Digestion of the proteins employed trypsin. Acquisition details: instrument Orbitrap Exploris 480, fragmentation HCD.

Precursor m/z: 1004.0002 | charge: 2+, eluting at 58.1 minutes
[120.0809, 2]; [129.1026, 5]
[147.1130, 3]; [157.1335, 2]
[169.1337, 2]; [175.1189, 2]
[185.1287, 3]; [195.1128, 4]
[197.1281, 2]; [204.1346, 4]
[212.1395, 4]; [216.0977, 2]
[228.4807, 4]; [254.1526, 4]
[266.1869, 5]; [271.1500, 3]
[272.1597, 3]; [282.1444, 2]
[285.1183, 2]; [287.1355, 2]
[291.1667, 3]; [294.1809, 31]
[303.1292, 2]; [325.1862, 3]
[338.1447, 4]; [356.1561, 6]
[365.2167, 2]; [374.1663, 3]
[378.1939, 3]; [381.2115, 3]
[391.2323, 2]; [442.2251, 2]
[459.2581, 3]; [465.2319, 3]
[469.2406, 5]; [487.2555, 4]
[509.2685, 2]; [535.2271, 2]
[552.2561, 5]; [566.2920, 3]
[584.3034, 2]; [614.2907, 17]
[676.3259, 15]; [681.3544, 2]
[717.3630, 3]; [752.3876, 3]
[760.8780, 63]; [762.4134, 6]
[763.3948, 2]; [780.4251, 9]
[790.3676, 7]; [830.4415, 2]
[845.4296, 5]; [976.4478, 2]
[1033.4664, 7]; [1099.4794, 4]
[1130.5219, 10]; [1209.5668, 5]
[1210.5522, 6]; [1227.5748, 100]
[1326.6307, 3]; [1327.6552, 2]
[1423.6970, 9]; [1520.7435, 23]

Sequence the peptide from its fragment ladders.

The precursor at m/z 1004.0002 with charge 2+ has a neutral mass of 2005.986 Da.

Starting from water plus a proton (19.018), the y series reads from the C-terminus:
y1 147.1130: +128.0952 = K
y2 204.1346: +57.0216 = G
y3 291.1667: +87.0321 = S
y4 378.1939: +87.0272 = S
y5 465.2319: +87.0380 = S
y7 676.3259: +211.0940 = maybe N + P; order not shown
y8 790.3676: +114.0417 = N
y9 976.4478: +186.0802 = W
y10 1033.4664: +57.0186 = G
y11 1130.5219: +97.0555 = P
y12 1227.5748: +97.0529 = P
y13 1326.6307: +99.0559 = V
y14 1423.6970: +97.0663 = P
y15 1520.7435: +97.0465 = P
Remainder from the last y ion to MH+: 486.25 = a gap, left open

The b ions, taken from the N-terminus, build up from a proton (1.007):
b2 185.1287: +184.1214 = maybe A + L/I; order not shown
b3 272.1597: +87.0310 = S
b? 487.2555: +215.0958 = maybe N + T, or Q + S; order not shown
b? 584.3034: +97.0479 = P
b? 681.3544: +97.0510 = P
b? 780.4251: +99.0707 = V

These steps get as far as [184.1214 Da]S[215.0958 Da]PPVPPGWN[211.0940 Da]SSSGK, leaving the gaps open.

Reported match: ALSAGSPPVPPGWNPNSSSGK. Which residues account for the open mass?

184.1214 = AL (calculated 184.121)
215.0958 = AGS (calculated 215.091)
211.0940 = PN (calculated 211.096)
Its calculated mass is 2005.986 Da, and the precursor gives 2005.986.

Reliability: almost certain
Fragment ions:
- y12, 1227.5748
- y15++, 760.8780
- int PPV, 294.1809
- y15, 1520.7435
- y12++, 614.2907
- y7, 676.3259
- y11, 1130.5219
- b9, 780.4251
- y14, 1423.6970
- y10, 1033.4664
- y8, 790.3676
- y12-NH3, 1210.5522
- b9-H2O, 762.4134
- y1-H2O, 129.1026
- b6-H2O, 469.2406
- int PPGWN, 552.2561
- y12-H2O, 1209.5668
- int PP, 195.1128
- b6, 487.2555
- y2, 204.1346
- b3-H2O, 254.1526
- y13, 1326.6307
- y5, 465.2319
- a6, 459.2581
- b2, 185.1287
- b7-H2O, 566.2920
- y3, 291.1667
- b3, 272.1597
- y4, 378.1939
- b4-H2O, 325.1862
- int SPPV, 381.2115
- y1, 147.1130
- y9, 976.4478
- b7, 584.3034
- int SPP, 282.1444
- a2, 157.1335
- int SAG, 216.0977
- int PV-CO, 169.1337
- int SAGS, 303.1292
- b8, 681.3544
- int PPVP, 391.2323
- int PV, 197.1281